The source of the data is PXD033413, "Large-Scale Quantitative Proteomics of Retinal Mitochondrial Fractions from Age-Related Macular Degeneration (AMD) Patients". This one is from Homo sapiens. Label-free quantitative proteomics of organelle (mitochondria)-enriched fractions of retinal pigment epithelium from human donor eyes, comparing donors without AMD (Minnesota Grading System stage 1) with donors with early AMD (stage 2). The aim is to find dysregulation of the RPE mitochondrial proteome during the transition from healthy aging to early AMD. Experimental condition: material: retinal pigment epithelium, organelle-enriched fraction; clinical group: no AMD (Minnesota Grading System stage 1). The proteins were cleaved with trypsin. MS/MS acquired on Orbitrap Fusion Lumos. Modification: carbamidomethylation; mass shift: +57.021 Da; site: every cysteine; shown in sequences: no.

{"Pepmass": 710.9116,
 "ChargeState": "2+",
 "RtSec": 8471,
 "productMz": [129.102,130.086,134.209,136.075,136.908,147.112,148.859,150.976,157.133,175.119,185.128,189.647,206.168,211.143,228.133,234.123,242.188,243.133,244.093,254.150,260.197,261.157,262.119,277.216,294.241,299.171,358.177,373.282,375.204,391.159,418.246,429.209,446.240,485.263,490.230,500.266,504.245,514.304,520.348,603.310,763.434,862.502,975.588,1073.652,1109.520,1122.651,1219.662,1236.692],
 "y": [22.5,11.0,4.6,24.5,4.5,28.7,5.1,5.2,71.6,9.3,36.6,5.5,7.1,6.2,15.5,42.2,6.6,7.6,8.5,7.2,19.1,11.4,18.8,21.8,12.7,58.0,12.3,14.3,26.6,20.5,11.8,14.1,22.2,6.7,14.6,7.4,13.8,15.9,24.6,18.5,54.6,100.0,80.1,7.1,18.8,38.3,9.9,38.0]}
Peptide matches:
#1 ALNFLVNEFLLK: confident
Formula: C69H109N15O17; Precursor mass error: -2.8 ppm; Share of listed intensity explained: 80%; Backbone bonds with an ion: 9 of 11; Species: Homo sapiens; Measured neutral mass: 1419.809 Da; Order taken from the database: A1-L2, N7-E8
Fragment assignments:
862.502	y7
975.588	y8
157.133	a2
299.171	b3
763.434	y6
234.123	internal NF-CO
1122.651	y9
1236.692	y10
185.128	b2
147.112	y1
375.204	internal LNF
520.348	y4
129.102	y1-H2O
446.240	b4
391.159	internal NEF
260.197	y2
262.119	internal NF
228.133	internal LN
490.230	internal VNEF
373.282	y3
429.209	b4-NH3
504.245	internal NEFL
418.246	a4
261.157	internal FL
130.086	y1-NH3
1219.662	y10-NH3
244.093	internal NE
242.188	y2-H2O